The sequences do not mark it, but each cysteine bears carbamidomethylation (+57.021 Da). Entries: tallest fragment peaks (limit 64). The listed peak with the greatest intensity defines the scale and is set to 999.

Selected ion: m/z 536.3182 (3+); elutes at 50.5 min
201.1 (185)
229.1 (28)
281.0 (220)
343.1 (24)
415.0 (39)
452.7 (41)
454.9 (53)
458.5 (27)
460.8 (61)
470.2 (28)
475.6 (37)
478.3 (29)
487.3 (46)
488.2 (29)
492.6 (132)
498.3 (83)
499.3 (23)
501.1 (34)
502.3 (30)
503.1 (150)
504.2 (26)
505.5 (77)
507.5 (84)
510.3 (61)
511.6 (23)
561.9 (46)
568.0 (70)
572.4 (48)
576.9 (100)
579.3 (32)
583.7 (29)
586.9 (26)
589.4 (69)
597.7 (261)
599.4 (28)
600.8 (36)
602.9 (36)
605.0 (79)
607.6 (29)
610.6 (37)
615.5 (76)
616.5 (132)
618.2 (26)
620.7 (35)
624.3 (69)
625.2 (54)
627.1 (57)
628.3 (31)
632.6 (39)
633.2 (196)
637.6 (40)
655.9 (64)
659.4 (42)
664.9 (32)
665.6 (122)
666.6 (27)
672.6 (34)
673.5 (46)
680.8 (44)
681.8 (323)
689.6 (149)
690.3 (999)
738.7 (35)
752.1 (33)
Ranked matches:
1) DINAAITKRNHKLL	almost certain, 99%
Theoretical neutral mass: 1605.9315 Da
Share of listed intensity explained: 42%
Protein match: Protein hob3 (hob3, Q9UUM7)
Neutral mass: 1605.933 Da
Stretches of unproven order: A5-N10, H11-K12
Annotation: 510.3 [y4], 597.7 [y10^2], 633.2 [y11^2], 690.3 [y12^2], 498.3 [y13^3], 229.1 [b2], 343.1 [b3], 681.8 [b12^2], 201.1 [a2]

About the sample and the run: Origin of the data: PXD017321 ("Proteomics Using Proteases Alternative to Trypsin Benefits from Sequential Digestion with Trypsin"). Species: Schizosaccharomyces pombe OY26. The sample: strain: oy26; material: whole cell lysate; extract: in-gel digest with AspN. The proteins were cleaved with Asp-N. Run on LTQ Orbitrap Elite, fragmented with CID. Fragment tolerance: 0.5 m/z.